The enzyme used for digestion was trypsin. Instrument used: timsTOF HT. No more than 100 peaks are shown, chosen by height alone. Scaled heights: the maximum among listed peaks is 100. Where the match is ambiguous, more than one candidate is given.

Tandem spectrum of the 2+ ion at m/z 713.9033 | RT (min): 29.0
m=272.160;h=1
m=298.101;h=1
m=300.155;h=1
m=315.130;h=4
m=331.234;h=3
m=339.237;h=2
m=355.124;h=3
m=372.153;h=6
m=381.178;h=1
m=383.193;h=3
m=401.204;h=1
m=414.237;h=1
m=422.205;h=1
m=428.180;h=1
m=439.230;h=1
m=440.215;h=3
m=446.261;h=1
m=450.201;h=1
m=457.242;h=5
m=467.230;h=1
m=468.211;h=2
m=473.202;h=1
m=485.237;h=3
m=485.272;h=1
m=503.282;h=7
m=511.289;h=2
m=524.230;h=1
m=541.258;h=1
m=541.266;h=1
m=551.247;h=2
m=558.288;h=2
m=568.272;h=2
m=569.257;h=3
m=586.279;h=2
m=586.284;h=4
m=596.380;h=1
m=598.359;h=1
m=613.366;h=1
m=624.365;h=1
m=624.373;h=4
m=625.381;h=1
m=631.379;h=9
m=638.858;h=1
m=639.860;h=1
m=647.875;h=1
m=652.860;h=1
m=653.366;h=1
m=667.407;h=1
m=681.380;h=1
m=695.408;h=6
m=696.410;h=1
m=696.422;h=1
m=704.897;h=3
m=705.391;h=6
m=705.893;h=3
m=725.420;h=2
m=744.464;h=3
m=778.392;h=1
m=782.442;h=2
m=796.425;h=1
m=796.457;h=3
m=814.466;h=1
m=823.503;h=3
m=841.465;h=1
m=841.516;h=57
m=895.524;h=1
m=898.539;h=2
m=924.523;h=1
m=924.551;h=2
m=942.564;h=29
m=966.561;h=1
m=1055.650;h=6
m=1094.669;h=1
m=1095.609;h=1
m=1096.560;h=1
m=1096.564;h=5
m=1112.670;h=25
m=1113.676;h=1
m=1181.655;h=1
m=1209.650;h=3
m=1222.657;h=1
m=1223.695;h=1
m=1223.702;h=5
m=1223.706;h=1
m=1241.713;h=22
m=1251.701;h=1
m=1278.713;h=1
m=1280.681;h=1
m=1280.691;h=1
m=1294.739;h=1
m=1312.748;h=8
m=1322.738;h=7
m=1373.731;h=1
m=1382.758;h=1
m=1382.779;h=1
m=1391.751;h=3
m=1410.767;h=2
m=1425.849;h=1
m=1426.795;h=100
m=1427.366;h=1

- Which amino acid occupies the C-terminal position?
  K, lysine.

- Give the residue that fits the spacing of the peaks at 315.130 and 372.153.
  Delta = 57.023; match: glycine (G) (residue mass 57.021).

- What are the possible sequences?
  NAEGLTPIKGDLAK (very strong)

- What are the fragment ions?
  1426.80: precursor, 841.52: y8, 942.56: y9, 1112.67: y11, 1241.71: y12, 631.38: y6, 1312.75: y13, 503.28: y5, 372.15: b4, 1055.65: y10, 705.39: precursor-NH3²⁺, 1223.70: y12-H2O, 457.24: a5, 1096.56: b11, 586.28: b6, 315.13: b3, 624.37: PIKGDL internal, 485.24: b5, 705.89: precursor-NH3²⁺ 13C, 331.23: y3, 744.46: y7, 704.90: precursor-H2O²⁺, 355.12: b4-NH3, 823.50: y8-H2O, 569.26: b6-NH3, 1209.65: b12, 468.21: b5-NH3, 511.29: PIKGD internal, 568.27: b6-H2O, 339.24: PIK internal, 924.55: y9-H2O, 558.29: a6, 485.27: y5-H2O, 298.10: b3-NH3, 1294.74: y13-H2O, 1280.68: b13, 446.26: y4, 613.37: y6-H2O, 401.20: EGLT internal, 1113.68: y11 13C, 467.23: b5-H2O, 414.24: IKGD internal, 625.38: PIKGDL internal 13C, 796.43: b8, 1181.66: a12, 924.52: b9, 272.16: GLT internal, 300.16: EGL internal, 647.88: y13-H2O²⁺